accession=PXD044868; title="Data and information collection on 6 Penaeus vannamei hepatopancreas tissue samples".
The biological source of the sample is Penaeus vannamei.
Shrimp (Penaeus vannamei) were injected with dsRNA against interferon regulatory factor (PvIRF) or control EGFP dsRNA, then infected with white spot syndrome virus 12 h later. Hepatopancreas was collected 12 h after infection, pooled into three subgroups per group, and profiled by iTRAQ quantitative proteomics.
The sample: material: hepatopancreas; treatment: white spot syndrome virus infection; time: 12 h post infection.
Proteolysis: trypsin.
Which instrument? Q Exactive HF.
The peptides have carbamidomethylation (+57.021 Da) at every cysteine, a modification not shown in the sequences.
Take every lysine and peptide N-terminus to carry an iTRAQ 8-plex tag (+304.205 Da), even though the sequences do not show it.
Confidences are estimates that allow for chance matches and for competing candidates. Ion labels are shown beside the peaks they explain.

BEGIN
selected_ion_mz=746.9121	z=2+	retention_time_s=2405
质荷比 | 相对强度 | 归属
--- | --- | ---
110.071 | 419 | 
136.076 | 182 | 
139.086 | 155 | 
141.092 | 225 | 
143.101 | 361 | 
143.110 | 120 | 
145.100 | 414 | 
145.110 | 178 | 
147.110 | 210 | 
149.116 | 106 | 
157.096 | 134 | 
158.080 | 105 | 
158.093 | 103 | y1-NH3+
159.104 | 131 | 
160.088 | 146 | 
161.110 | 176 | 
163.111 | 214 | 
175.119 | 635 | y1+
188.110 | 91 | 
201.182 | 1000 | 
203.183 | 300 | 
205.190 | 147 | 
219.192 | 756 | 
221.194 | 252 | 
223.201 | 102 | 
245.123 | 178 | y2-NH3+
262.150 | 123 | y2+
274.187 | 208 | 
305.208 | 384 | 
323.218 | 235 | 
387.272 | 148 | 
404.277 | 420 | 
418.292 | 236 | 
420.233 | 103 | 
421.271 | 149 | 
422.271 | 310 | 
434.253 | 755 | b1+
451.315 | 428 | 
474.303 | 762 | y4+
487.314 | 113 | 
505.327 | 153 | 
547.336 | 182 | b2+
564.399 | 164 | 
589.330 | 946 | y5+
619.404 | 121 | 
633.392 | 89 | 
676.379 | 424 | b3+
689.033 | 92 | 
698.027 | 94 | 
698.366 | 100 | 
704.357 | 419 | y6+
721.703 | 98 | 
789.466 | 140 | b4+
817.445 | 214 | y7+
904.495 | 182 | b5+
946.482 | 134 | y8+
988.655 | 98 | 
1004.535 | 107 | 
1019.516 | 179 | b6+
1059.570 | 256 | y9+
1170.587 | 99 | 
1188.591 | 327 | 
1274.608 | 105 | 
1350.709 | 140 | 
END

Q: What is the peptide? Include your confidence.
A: ELEIN[Deamidated]DLVSR, 99%

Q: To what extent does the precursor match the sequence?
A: The theoretical value, m/z 746.9116, yields a relative error of +0.6 ppm.

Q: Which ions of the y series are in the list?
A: y1, y2, y4, y5, y6, y7, y8 and y9.